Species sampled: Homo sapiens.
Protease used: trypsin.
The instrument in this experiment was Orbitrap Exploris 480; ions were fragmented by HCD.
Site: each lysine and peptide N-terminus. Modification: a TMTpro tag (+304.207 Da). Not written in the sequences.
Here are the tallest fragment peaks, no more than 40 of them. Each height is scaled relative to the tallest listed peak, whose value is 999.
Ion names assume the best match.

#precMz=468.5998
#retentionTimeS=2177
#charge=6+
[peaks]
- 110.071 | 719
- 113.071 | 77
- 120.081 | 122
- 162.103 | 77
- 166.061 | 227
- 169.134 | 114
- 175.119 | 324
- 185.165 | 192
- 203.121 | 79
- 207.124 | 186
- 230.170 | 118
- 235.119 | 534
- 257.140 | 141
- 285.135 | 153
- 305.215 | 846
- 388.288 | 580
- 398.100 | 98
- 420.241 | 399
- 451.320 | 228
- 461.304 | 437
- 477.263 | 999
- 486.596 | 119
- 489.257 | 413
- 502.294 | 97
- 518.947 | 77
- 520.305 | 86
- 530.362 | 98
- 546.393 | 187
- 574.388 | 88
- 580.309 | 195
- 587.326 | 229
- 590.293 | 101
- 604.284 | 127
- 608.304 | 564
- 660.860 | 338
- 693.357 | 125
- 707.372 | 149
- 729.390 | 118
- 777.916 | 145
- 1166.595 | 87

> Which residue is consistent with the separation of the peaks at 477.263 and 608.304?
Here the gap is 131.041, a match for methionine (M) with its residue mass of 131.040.

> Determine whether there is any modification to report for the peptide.
Yes, list deamidation on N1.

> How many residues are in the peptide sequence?
Peptide length = 15 residues.

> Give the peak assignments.
175.119 y1 +R, 489.257 y3 +WQ, 604.284 y4 +D, 587.326 y6++ +HK, 660.860 y7++ +F, 729.390 y8++ +H, 486.596 y8+++, 777.916 y9++ +P, 518.947 y9+++, 420.241 b1 +N(deam), 477.263 b2 +G, 608.304 b3 +M, 707.372 b4 +V, 590.293 b3-H2O, 580.309 a3, 207.124 PH-CO internal, 235.119 PH internal, 257.140 HF-CO internal, 285.135 HF internal, 530.362 KP internal, 546.393 LK internal, 110.071 Imm-H, 120.081 Imm-F, 305.215 whole tag

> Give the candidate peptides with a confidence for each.
1. N(deam)GMVLKPHFHKDWQR 99%